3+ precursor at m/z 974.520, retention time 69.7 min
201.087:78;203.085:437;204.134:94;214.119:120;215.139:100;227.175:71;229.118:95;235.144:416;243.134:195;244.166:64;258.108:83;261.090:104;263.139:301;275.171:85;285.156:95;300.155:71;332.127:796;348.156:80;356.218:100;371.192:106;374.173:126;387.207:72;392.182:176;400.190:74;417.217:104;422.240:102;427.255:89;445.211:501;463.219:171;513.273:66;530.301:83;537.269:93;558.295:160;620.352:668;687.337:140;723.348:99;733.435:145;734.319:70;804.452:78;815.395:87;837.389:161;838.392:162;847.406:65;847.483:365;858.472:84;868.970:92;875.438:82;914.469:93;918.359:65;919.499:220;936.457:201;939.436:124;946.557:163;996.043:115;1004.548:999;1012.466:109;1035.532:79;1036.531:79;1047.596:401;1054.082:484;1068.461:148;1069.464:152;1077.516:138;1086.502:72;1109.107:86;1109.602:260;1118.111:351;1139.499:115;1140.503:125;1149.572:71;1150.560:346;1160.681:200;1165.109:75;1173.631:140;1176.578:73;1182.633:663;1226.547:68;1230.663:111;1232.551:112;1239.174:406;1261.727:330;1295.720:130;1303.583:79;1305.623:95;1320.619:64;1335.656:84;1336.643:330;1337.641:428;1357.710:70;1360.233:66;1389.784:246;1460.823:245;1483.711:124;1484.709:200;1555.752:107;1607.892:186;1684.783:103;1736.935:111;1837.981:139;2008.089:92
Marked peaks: y5 620.352, y6 733.435, y7 847.483, y9 1047.596, y10 1160.681, y11 1261.727, y12 1389.784, y13 1460.823, y14 1607.892, y14^2 804.452, y15 1736.935, y15^2 868.970, y16 1837.981, y16^2 919.499, y18 2008.089, y18^2 1004.548, y19^2 1054.082, y20^2 1118.111, y21^2 1182.633, y22^2 1239.174, y23^2 1295.720, y24^2 1360.233, b2 203.085, b3 332.127, b4 445.211, b5 558.295, b6 687.337, b7 815.395, b8 914.469, y18-17^2 996.043, y20-18^2 1109.107, y20-17^2 1109.602, y21-18^2 1173.631, y22-17^2 1230.663, a4 417.217, a5 530.301, internal-VN 214.119, internal-LT 215.139, internal-LL 227.175, internal-EL 243.134, internal-EQ 258.108, internal-ME 261.090, internal-QVG 285.156, internal-EFA 348.156, internal-ELL 356.218, internal-LEQ 371.192, internal-MEL 374.173
Proposed sequence: AMELLEQVGLTEFAQTLTVNLPYGRK - secure
Molecular formula: C131H213N33O40S
Calculated monoisotopic mass: 2920.5368 Da
Matched intensity: 62%
Bond coverage: 18 of 25
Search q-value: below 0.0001
Measured neutral mass: 2920.538 Da
Stretches of unproven order: A1-M2, G9-L10, T18-V19, P22-K26

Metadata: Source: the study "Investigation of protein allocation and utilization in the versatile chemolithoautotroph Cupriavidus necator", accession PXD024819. Sample organism: Cupriavidus necator H16. Sample details: strain: H16 (DSM 428); genome: GCA_000009285.2; material: whole cells; setting: chemostat steady state; medium: minimal medium, ammonium limitation (fructose carbon source); dilution rate: 0.25 per hour. For digestion, trypsin was used. Fragmentation: HCD; instrument: Q Exactive HF.